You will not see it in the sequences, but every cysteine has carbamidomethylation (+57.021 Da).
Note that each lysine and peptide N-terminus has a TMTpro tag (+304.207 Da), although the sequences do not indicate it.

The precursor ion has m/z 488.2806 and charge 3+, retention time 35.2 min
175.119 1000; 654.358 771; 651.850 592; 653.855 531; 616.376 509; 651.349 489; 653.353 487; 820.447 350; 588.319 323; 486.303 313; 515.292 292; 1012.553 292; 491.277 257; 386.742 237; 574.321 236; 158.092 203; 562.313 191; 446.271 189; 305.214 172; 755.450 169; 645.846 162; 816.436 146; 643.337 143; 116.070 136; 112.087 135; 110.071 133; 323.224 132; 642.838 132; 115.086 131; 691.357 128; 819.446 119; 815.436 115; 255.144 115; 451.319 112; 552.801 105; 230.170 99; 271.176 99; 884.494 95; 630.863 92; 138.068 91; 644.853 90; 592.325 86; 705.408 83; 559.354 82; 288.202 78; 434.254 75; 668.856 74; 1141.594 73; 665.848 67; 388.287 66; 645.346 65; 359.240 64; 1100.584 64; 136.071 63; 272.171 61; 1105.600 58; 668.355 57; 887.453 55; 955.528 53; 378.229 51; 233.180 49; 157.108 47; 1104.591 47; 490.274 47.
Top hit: EGAERGLSAIR
ID confidence: 99%
Alternative assignments: n/a
Modified residues: only the fixed ones; Molecular formula: C55[13C]7H108N18[15N]2O20; Precursor error: -1.7 ppm
What each peak is:
y1 175.119
y2 288.202
y3 359.240
y4 446.271
y5 559.354
y6 616.376
y7++ 386.742
y10++ 515.292
b1 434.254
b2 491.277
b3 562.313
b4 691.357
b8 1104.591
b8++ 552.801
b9++ 588.319
y1-H2O 157.108
y1-NH3 158.092
y2-NH3 271.176
y7-NH3 755.450
y7-NH3++ 378.229
y8-NH3 884.494
y9-NH3 955.528
y10-NH3 1012.553
b6-NH3 887.453
R-NH3 immonium 112.087
intact tag 305.214
b8 iso1 1105.600

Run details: The biological material was derived from Homo sapiens. Peptides were generated by digestion with trypsin. The measurements used Orbitrap Exploris 480 as the mass spectrometer and HCD for fragmentation.